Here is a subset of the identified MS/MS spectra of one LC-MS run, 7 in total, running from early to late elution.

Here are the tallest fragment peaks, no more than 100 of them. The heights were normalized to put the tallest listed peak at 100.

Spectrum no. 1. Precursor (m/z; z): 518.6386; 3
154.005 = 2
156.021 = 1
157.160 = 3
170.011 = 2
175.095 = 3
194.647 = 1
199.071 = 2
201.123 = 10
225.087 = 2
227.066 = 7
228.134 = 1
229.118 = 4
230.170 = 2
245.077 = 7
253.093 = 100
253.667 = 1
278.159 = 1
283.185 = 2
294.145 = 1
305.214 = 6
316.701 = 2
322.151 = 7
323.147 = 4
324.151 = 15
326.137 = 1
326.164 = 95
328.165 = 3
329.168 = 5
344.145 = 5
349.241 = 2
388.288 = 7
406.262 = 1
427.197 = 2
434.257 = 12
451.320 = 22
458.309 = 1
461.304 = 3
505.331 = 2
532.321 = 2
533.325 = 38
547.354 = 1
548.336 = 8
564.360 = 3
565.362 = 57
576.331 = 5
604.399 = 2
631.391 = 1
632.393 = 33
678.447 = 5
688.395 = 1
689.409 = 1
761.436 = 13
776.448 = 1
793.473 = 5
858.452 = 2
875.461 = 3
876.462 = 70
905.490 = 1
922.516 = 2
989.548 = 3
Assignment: (tmtpro)-EVVEDINK(tmtpro)
Estimated probability: 0.99
Precursor mass error: -1.2 ppm
Explained intensity: 53%
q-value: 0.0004
Fragment annotation: 201.123 = VE-CO internal | 227.066 = ED-H2O internal | 228.134 = IN internal | 229.118 = VE internal | 245.077 = ED internal | 283.185 = y2++ | 305.214 = cleaved tag | 326.137 = VED-H2O internal | 344.145 = VED internal | 406.262 = a1 | 434.257 = b1 | 451.320 = y1 | 505.331 = a2 | 533.325 = b2 | 547.354 = y2-H2O | 548.336 = y2-NH3 | 565.362 = y2 | 604.399 = a3 | 632.393 = b3 | 678.447 = y3 | 761.436 = b4 | 776.448 = y4-NH3 | 793.473 = y4 | 858.452 = b5-H2O | 876.462 = b5 | 905.490 = y5-NH3 | 922.516 = y5 | 989.548 = b6

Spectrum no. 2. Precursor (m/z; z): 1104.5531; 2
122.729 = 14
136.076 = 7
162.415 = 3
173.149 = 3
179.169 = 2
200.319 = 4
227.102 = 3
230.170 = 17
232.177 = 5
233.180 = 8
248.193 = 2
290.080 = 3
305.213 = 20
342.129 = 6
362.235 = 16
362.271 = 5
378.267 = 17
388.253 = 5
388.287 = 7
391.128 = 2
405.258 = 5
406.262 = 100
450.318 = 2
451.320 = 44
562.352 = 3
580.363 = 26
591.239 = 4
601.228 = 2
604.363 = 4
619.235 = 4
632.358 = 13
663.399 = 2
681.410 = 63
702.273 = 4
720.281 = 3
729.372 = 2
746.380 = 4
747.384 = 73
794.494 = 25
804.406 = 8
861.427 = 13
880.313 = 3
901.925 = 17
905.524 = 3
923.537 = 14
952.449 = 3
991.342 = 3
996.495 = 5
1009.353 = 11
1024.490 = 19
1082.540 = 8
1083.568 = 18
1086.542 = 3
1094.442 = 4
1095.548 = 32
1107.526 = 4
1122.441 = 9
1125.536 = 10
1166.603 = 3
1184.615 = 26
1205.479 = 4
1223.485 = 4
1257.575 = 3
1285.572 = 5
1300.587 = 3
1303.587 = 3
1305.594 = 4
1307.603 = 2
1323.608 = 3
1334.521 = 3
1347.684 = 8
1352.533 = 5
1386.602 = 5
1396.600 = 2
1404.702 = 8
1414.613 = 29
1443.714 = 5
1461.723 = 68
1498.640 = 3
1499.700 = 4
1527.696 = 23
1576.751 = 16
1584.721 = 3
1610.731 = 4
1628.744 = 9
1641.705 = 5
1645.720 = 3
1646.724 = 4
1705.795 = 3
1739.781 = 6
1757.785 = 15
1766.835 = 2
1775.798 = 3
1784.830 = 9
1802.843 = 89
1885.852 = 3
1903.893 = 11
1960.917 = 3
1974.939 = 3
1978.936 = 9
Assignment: (tmtpro)-TPEDGGYTC(cam)EITEK(tmtpro)
Estimated probability: 0.99
Precursor mass error: +0.2 ppm
Explained intensity: 79%
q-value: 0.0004
Fragment annotation: 136.076 = Imm-Y | 227.102 = PE internal | 290.080 = C(cam)E internal | 305.213 = cleaved tag | 342.129 = PED internal | 378.267 = a1 | 391.128 = TC(cam)E internal | 406.262 = b1 | 451.320 = y1 | 562.352 = y2-H2O | 580.363 = y2 | 604.363 = a3 | 619.235 = PEDGGY internal | 632.358 = b3 | 663.399 = y3-H2O | 681.410 = y3 | 729.372 = b4-H2O | 747.384 = b4 | 794.494 = y4 | 804.406 = b5 | 861.427 = b6 | 901.925 = y13++ | 905.524 = y5-H2O | 923.537 = y5 | 996.495 = a7 | 1024.490 = b7 | 1083.568 = y6 | 1095.548 = precursor-H2O++ | 1107.526 = b8-H2O | 1125.536 = b8 | 1166.603 = y7-H2O | 1184.615 = y7 | 1257.575 = a9 | 1285.572 = b9 | 1347.684 = y8 | 1396.600 = b10-H2O | 1404.702 = y9 | 1414.613 = b10 | 1443.714 = y10-H2O | 1461.723 = y10 | 1499.700 = a11 | 1527.696 = b11 | 1576.751 = y11 | 1610.731 = b12-H2O | 1628.744 = b12 | 1705.795 = y12 | 1739.781 = b13-H2O | 1757.785 = b13 | 1784.830 = y13-H2O | 1802.843 = y13

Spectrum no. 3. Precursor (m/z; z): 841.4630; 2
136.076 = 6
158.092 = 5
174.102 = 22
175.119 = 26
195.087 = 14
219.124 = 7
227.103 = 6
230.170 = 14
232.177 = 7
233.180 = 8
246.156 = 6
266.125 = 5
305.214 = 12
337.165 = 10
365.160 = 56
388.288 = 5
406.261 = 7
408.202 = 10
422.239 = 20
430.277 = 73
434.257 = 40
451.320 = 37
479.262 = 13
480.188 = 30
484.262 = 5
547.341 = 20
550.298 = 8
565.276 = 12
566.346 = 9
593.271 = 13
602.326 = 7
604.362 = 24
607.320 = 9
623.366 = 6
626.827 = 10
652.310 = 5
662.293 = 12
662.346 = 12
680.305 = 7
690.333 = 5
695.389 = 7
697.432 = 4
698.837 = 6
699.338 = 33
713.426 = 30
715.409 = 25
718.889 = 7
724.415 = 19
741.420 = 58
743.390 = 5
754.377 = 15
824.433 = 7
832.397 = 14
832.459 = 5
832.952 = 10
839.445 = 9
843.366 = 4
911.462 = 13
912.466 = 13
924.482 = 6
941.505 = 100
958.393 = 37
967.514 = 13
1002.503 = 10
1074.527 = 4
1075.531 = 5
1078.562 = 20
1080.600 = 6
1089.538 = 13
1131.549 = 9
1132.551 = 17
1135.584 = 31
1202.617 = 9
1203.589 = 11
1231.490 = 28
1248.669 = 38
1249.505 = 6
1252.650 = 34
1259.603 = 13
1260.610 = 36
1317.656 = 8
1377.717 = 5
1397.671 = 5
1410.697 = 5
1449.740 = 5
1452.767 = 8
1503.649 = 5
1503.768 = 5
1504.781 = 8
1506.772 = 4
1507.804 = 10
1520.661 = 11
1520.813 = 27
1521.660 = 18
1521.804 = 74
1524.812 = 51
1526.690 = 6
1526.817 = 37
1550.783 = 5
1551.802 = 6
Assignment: (tmtpro)-ELGHPEIGDAIAR
Estimated probability: 0.99
Precursor mass error: -0.3 ppm
Explained intensity: 39%
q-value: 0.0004
Fragment annotation: 158.092 = y1-NH3 | 175.119 = y1 | 246.156 = y2 | 305.214 = cleaved tag | 406.261 = a1 | 430.277 = y4 | 434.257 = b1 | 484.262 = b6++ | 547.341 = b2 | 602.326 = y6 | 604.362 = b3 | 626.827 = b9++ | 662.346 = b10++ | 713.426 = a4 | 715.409 = y7 | 718.889 = b11++ | 741.420 = b4 | 832.459 = precursor-H2O++ | 832.952 = precursor-NH3++ | 924.482 = y9-NH3 | 941.505 = y9 | 967.514 = b6 | 1078.562 = y10 | 1080.600 = b7 | 1135.584 = y11 | 1248.669 = y12 | 1252.650 = b9 | 1507.804 = b12

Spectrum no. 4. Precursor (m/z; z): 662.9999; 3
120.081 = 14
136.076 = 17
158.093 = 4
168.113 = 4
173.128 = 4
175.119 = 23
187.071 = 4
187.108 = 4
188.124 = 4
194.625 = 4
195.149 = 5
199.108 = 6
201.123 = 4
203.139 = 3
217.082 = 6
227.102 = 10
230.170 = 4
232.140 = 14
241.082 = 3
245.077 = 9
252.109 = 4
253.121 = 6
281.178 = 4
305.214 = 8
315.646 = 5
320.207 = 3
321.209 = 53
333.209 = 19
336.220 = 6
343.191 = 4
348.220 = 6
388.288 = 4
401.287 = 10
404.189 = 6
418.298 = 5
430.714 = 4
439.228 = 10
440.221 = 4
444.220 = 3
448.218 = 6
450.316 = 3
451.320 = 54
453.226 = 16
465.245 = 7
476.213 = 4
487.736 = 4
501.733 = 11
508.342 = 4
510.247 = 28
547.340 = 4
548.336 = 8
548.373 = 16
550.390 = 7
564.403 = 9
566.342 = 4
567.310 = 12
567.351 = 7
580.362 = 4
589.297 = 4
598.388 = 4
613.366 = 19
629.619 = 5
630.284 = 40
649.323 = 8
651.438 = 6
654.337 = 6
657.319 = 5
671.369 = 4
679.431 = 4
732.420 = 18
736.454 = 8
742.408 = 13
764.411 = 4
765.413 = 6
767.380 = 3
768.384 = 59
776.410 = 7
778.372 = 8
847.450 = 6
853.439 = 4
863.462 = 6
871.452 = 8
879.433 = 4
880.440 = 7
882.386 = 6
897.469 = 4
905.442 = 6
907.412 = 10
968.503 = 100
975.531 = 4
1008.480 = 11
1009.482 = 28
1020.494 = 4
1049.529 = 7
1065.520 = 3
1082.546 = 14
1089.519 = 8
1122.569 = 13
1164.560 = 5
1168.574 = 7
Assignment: (tmtpro)-FDSNHNPEEPDIIR
Estimated probability: 0.99
Precursor mass error: +0.6 ppm
Explained intensity: 36%
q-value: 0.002
Fragment annotation: 120.081 = Imm-F | 158.093 = y1-NH3 | 175.119 = y1 | 305.214 = cleaved tag | 401.287 = y3 | 444.220 = b5-H2O++ | 453.226 = b5++ | 501.733 = b6-NH3++ | 510.247 = b6++ | 567.310 = b2 | 613.366 = y5 | 654.337 = b3 | 657.319 = precursor-NH3+++ | 742.408 = y6 | 768.384 = b4 | 853.439 = y7-H2O | 871.452 = y7 | 905.442 = b5 | 968.503 = y8 | 1065.520 = y9-NH3 | 1082.546 = y9

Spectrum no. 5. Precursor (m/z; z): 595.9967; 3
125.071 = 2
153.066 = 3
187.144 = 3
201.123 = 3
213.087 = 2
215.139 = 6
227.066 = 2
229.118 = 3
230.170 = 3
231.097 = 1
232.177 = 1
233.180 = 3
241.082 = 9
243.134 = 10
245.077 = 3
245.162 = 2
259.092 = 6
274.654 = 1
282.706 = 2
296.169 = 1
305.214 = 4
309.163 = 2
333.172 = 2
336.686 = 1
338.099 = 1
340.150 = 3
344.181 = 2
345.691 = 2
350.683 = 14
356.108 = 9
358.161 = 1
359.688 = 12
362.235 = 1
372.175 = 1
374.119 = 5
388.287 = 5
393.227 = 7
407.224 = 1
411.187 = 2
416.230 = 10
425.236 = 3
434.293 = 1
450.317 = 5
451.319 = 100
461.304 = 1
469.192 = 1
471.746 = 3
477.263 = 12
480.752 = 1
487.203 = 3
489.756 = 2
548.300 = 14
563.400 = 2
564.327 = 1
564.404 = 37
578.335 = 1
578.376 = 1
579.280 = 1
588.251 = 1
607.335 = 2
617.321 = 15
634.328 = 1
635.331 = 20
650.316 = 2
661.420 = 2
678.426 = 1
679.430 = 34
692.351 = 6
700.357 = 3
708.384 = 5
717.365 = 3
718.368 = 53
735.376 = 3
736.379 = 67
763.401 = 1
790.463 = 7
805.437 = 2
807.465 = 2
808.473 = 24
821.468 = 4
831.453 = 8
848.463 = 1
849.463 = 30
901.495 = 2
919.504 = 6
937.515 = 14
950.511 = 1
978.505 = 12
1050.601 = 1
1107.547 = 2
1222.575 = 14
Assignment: (tmtpro)-GDASTLEEDLK(tmtpro)
Estimated probability: 0.99
Precursor mass error: +1.7 ppm
Explained intensity: 81%
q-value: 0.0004
Fragment annotation: 187.144 = TL-CO internal | 201.123 = DL-CO internal | 215.139 = TL internal | 227.066 = ED-H2O internal | 229.118 = DL internal | 231.097 = EE-CO internal | 241.082 = EE-H2O internal | 243.134 = LE internal | 245.077 = ED internal | 259.092 = EE internal | 282.706 = y2++ | 305.214 = cleaved tag | 340.150 = EDL-H2O internal | 344.181 = TLE internal | 356.108 = EED-H2O internal | 358.161 = EDL internal | 362.235 = b1 | 372.175 = LEE internal | 374.119 = EED internal | 434.293 = y1-NH3 | 451.319 = y1 | 477.263 = b2 | 487.203 = LEED internal | 548.300 = b3 | 564.404 = y2 | 607.335 = a4 | 617.321 = b4-H2O | 635.331 = b4 | 661.420 = y3-H2O | 679.430 = y3 | 708.384 = a5 | 718.368 = b5-H2O | 736.379 = b5 | 790.463 = y4-H2O | 808.473 = y4 | 821.468 = a6 | 831.453 = b6-H2O | 849.463 = b6 | 919.504 = y5-H2O | 937.515 = y5 | 950.511 = a7 | 978.505 = b7 | 1050.601 = y6 | 1107.547 = b8 | 1222.575 = b9

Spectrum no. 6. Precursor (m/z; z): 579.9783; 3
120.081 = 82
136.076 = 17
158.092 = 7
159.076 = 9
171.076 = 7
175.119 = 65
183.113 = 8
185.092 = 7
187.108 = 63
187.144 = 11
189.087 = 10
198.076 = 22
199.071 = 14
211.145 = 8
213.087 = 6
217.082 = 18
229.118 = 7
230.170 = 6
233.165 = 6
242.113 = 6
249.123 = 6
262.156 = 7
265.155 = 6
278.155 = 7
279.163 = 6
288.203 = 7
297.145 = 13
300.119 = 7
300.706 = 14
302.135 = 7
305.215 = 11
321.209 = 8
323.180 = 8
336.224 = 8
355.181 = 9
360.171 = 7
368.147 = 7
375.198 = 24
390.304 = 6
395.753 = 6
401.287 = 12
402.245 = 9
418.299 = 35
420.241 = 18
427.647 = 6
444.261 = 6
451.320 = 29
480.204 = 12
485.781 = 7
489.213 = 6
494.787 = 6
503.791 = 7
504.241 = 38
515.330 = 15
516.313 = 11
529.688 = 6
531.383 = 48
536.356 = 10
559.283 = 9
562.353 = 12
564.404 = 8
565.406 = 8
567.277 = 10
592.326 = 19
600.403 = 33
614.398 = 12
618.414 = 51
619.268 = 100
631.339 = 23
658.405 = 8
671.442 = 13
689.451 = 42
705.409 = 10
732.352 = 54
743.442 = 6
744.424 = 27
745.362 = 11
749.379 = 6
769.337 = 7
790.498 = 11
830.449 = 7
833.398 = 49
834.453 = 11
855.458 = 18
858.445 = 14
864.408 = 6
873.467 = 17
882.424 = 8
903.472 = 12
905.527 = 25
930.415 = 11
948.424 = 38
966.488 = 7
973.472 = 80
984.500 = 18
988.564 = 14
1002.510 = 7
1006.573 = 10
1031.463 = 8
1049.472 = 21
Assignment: (tmtpro)-LLSATDTLDEAER
Estimated probability: 0.99
Precursor mass error: +0.8 ppm
Explained intensity: 45%
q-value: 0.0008
Fragment annotation: 158.092 = y1-NH3 | 159.076 = SA internal | 175.119 = y1 | 189.087 = TD-CO internal | 199.071 = TD-H2O internal | 217.082 = TD internal | 229.118 = LD internal | 305.215 = cleaved tag | 375.198 = y3 | 390.304 = a1 | 418.299 = b1 | 504.241 = y4 | 531.383 = b2 | 600.403 = b3-H2O | 618.414 = b3 | 619.268 = y5 | 671.442 = b4-H2O | 689.451 = b4 | 732.352 = y6 | 790.498 = b5 | 833.398 = y7 | 905.527 = b6 | 930.415 = y8-H2O | 948.424 = y8 | 988.564 = b7-H2O | 1006.573 = b7 | 1031.463 = y9-H2O | 1049.472 = y9

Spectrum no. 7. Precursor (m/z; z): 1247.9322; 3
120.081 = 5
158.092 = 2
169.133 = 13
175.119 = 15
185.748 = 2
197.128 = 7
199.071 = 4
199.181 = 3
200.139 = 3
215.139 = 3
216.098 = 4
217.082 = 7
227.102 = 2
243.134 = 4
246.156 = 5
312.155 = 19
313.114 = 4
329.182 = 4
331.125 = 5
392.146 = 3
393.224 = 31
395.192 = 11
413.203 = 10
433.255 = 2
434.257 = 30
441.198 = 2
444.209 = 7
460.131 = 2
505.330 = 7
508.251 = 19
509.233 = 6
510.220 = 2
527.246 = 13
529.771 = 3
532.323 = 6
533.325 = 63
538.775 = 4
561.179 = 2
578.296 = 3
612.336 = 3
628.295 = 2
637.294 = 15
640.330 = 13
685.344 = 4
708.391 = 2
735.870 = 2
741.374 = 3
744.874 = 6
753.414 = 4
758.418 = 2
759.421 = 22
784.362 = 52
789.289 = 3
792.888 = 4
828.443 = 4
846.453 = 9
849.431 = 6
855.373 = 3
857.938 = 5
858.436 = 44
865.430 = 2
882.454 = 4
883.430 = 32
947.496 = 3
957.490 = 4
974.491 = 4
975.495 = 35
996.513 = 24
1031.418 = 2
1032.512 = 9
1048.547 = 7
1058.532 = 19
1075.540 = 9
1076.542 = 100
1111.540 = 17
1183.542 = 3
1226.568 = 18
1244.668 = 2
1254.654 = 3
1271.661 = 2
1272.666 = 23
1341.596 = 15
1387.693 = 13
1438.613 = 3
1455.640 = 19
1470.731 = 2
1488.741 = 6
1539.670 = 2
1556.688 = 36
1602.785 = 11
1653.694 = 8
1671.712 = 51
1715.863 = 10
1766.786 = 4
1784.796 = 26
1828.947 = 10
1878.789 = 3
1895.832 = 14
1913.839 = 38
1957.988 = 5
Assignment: (tmtpro)-EVPESETPVDTNLIELDTNDDDIVFEDFAR
Estimated probability: 0.99
Precursor mass error: -0.1 ppm
Explained intensity: 84%
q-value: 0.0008
Fragment annotation: 120.081 = Imm-F | 158.092 = y1-NH3 | 169.133 = VP-CO internal | 175.119 = y1 | 197.128 = VP internal | 199.071 = ES-H2O internal | 215.139 = IE-CO internal | 216.098 = TN internal | 217.082 = ES internal | 227.102 = PE internal | 243.134 = IE internal | 246.156 = y2 | 312.155 = PVD internal | 313.114 = DTN-H2O internal | 329.182 = TNL internal | 331.125 = DTN internal | 392.146 = FED internal | 393.224 = y3 | 413.203 = VPES internal | 434.257 = b1 | 444.209 = DTNL internal | 460.131 = NDDD internal | 505.330 = a2 | 508.251 = y4 | 527.246 = PVDTN internal | 533.325 = b2 | 637.294 = y5 | 640.330 = PVDTNL internal | 759.421 = b4 | 784.362 = y6 | 828.443 = b5-H2O | 846.453 = b5 | 883.430 = y7 | 947.496 = a6 | 957.490 = b6-H2O | 975.495 = b6 | 996.513 = y8 | 1048.547 = a7 | 1058.532 = b7-H2O | 1076.542 = b7 | 1111.540 = y9 | 1226.568 = y10 | 1244.668 = a9 | 1254.654 = b9-H2O | 1272.666 = b9 | 1341.596 = y11 | 1387.693 = b10 | 1438.613 = y12-NH3 | 1455.640 = y12 | 1470.731 = b11-H2O | 1488.741 = b11 | 1539.670 = y13-NH3 | 1556.688 = y13 | 1602.785 = b12 | 1653.694 = y14-H2O | 1671.712 = y14 | 1715.863 = b13 | 1766.786 = y15-H2O | 1784.796 = y15 | 1828.947 = b14 | 1895.832 = y16-H2O | 1913.839 = y16 | 1957.988 = b15

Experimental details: Source organism: Mus musculus. Sample details: extract: streptavidin-enriched biotinylated proteins; fraction: fraction 2. Proteins were proteolysed with trypsin. For these spectra the fragmentation method was HCD.